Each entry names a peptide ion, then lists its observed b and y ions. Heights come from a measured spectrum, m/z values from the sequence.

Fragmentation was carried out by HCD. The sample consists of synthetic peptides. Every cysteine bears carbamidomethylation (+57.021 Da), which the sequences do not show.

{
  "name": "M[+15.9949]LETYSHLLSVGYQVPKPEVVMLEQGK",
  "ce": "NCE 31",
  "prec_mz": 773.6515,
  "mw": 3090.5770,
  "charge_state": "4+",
  "mzs": [147.113, 204.134, 261.127, 332.193, 390.169, 439.689, 461.235, 496.231, 565.300, 574.320, 596.289, 674.334, 677.874, 705.360, 727.408, 763.393, 784.431, 791.437, 804.428, 813.442, 872.969, 901.479, 901.479, 903.497, 944.493, 951.014, 994.530, 1051.072, 1107.614, 1129.592, 1191.571, 1354.740],
  "intensities": [0.34, 0.30, 0.72, 0.20, 0.36, 0.55, 0.33, 0.32, 0.37, 0.22, 0.23, 0.12, 0.66, 0.48, 0.23, 0.10, 0.15, 0.23, 0.21, 0.11, 0.25, 1.00, 1.00, 0.14, 0.95, 0.28, 0.77, 0.60, 0.22, 0.73, 0.16, 0.71],
  "assignment": ["y1", "y2", "b2", "y3", "b3", "b7++", "y4", "b8++", "y10++", "y5", "b10++", "b12++", "y12++", "y6", "y13++", "b20+++", "y21+++", "y14++", "y7", "y22+++", "y15++", "y24+++", "y16++", "y8", "y25+++", "y17++", "y18++", "y19++", "y20++", "y10", "b10", "y12"]
}

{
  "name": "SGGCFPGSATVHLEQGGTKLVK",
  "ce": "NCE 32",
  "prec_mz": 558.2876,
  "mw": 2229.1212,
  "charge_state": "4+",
  "mzs": [145.061, 147.113, 202.082, 246.181, 359.265, 362.113, 403.903, 494.288, 509.181, 536.822, 542.305, 574.656, 605.351, 623.679, 654.885, 662.323, 702.451, 705.409, 740.928, 784.444, 812.954, 830.509, 861.481, 935.015, 959.552, 1072.636, 1209.695],
  "intensities": [0.11, 0.10, 0.07, 0.05, 0.03, 0.13, 0.03, 0.02, 0.08, 0.03, 0.04, 1.00, 0.12, 0.16, 0.02, 0.02, 0.04, 0.08, 0.06, 0.12, 0.27, 0.04, 0.24, 0.03, 0.09, 0.05, 0.02],
  "assignment": ["b2", "y1", "b3", "y2", "y3", "b4", "y11+++", "y14+++", "b5", "y10++", "y16+++", "y17+++", "y11++", "y18+++", "y12++", "b20+++", "y7", "y13++", "y14++", "y15++", "y16++", "y8", "y17++", "y18++", "y9", "y10", "y11"]
}

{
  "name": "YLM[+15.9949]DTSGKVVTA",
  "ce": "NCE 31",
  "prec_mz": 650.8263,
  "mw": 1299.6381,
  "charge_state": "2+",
  "mzs": [191.103, 277.155, 290.171, 424.190, 456.710, 506.244, 512.753, 517.334, 539.217, 574.356, 640.265, 661.388, 762.436, 784.318, 877.463, 912.413, 1011.482, 1024.498, 1110.550],
  "intensities": [1.00, 0.42, 0.06, 0.22, 0.08, 0.10, 0.07, 0.04, 0.11, 0.11, 0.10, 0.23, 0.21, 0.06, 0.36, 0.19, 0.40, 0.39, 0.19],
  "assignment": ["y2", "b2", "y3", "b3", "b8++", "b9++", "y10++", "y5", "b4", "y6", "b5", "y7", "y8", "b7", "y9", "b8", "b9", "y10", "b10"]
}

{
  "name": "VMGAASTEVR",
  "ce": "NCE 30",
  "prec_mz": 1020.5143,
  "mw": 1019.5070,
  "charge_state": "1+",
  "mzs": [175.119, 274.187, 288.138, 359.175, 430.212, 504.278, 747.334, 790.405],
  "intensities": [0.71, 1.00, 0.10, 0.09, 0.15, 0.07, 0.12, 0.08],
  "assignment": ["y1", "y2", "b3", "b4", "b5", "y4", "b8", "y8"]
}

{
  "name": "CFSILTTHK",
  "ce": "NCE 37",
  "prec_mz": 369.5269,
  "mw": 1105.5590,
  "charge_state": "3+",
  "mzs": [147.113, 284.172, 308.106, 385.219, 395.138, 486.267, 599.351],
  "intensities": [0.34, 0.80, 0.81, 0.29, 1.00, 0.37, 0.18],
  "assignment": ["y1", "y2", "b2", "y3", "b3", "y4", "y5"]
}